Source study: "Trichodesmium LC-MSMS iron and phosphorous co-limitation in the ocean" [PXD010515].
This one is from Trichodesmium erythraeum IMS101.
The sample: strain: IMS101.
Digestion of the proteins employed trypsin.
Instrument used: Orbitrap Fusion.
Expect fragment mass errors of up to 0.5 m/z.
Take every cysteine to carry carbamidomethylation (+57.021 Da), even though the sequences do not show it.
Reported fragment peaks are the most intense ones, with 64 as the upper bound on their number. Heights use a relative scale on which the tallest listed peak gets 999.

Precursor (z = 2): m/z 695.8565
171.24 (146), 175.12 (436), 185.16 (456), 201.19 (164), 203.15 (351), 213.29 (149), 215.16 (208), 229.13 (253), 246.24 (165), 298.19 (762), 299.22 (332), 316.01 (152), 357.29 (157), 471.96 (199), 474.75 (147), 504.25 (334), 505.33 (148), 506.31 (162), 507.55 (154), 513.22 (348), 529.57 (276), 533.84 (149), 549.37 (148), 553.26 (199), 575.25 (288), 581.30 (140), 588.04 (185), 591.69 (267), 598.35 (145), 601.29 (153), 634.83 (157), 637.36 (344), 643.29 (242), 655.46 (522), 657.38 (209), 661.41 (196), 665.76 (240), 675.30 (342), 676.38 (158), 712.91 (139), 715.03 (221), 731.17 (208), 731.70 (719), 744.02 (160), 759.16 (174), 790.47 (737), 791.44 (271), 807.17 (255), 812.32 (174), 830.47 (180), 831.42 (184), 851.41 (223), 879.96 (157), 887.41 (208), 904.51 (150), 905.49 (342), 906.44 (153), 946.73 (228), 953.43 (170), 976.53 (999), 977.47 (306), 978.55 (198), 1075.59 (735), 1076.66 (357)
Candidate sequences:
  TTIVADGGTAEEVK, confident
Modifications: none | Theoretical neutral mass: 1389.6987 Da | Intensity explained: 44% | Source protein: Chaperonin GroEL 1 (groEL1, Q119S1) | Termini: one end was not made by the enzyme
Fragment annotation: [(175.12, "a2+"), (185.16, "b2-H2O+"), (203.15, "b2+"), (246.24, "y2+"), (298.19, "b3-H2O+"), (357.29, "y3-H2O+"), (504.25, "y4+"), (505.33, "y4+ isotope"), (575.25, "y5+"), (601.29, "b6+"), (676.38, "y6+"), (790.47, "y8+"), (791.44, "y8+ isotope"), (887.41, "b10+"), (905.49, "y9+"), (906.44, "y9+ isotope"), (976.53, "y10+"), (977.47, "y10+ isotope"), (1075.59, "y11+"), (1076.66, "y11+ isotope")]